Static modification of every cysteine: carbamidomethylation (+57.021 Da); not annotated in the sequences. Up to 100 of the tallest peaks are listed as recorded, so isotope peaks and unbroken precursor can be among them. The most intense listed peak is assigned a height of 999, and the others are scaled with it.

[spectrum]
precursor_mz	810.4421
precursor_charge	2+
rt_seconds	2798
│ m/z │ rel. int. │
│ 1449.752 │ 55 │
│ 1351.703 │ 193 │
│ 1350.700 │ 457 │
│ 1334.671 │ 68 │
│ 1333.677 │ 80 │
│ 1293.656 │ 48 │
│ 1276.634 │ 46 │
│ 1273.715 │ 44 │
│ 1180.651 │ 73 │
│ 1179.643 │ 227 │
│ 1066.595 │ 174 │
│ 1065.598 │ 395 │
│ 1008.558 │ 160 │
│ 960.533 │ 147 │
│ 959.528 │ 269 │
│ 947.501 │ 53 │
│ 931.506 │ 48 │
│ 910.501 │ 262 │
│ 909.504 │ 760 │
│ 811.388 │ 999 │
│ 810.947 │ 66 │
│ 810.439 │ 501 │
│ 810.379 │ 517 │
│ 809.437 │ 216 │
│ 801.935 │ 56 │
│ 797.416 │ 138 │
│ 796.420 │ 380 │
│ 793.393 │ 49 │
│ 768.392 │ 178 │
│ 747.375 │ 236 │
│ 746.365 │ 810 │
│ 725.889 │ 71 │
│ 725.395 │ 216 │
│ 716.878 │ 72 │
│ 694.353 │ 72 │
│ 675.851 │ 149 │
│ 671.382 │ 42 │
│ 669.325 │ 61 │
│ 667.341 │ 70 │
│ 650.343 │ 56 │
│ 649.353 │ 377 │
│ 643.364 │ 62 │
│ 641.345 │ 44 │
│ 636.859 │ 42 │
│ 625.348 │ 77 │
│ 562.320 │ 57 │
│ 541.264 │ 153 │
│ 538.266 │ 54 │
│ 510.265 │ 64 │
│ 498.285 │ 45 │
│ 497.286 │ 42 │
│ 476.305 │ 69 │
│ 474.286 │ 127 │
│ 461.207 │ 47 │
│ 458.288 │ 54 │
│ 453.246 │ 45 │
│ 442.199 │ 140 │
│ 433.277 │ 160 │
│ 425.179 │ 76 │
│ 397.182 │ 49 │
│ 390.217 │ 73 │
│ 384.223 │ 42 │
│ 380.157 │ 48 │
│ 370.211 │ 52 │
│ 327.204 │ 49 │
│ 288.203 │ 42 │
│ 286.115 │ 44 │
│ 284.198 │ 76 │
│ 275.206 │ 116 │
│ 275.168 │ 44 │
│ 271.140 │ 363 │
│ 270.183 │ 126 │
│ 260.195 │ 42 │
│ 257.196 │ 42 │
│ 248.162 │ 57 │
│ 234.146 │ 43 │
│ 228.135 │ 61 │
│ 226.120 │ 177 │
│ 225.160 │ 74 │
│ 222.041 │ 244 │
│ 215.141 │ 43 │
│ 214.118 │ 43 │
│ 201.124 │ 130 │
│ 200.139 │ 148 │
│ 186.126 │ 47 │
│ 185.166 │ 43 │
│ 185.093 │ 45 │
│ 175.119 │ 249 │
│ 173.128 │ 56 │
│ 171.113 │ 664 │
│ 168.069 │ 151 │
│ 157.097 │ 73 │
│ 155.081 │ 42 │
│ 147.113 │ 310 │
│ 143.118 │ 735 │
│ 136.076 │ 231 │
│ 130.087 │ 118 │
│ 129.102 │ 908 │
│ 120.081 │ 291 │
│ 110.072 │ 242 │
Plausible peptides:
* GIVGNNGVLFSESAKK, probability 99%
Modified residues: none
Elemental formula: C71H118N20O23
Monoisotopic mass: 1618.8679 Da
Mass error: +1.1 ppm
Share of listed intensity explained: 55%
Bond coverage: 13 of 15
Species: Homo sapiens
Measured neutral mass: 1618.870 Da
Peak assignments: 120.081 = imm(F), 129.102 = y1-H2O, 130.087 = y1-NH3, 143.118 = a2, 147.113 = y1, 157.097 = internal-VG, 171.113 = b2, 200.139 = internal-AK, 257.196 = y2-H2O, 270.183 = b3, 271.140 = internal-VGN, 275.206 = y2, 286.115 = internal-GNN, 327.204 = b4, 384.223 = internal-IVGN, 433.277 = y4, 538.266 = b6-NH3, 562.320 = y5, 649.353 = y6, 667.341 = y13-NH3(2+), 675.851 = y13(2+), 694.353 = b8-NH3, 716.878 = y14-NH3(2+), 725.395 = y14(2+), 796.420 = y7, 801.935 = parent-NH3(2+), 810.439 = parent(2+), 810.947 = parent(2+) M+1, 909.504 = y8, 910.501 = y8 M+1, 1008.558 = y9, 1065.598 = y10, 1066.595 = y10 M+1, 1179.643 = y11, 1180.651 = y11 M+1, 1276.634 = y12-NH3, 1293.656 = y12, 1333.677 = y13-NH3, 1334.671 = y13-NH3 M+1, 1350.700 = y13, 1351.703 = y13 M+1, 1449.752 = y14

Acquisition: The sample derives from Homo sapiens. The sample: material: liver tissue; method: LC-MS/MS, Q Exactive HF. Which fragmentation method? HCD.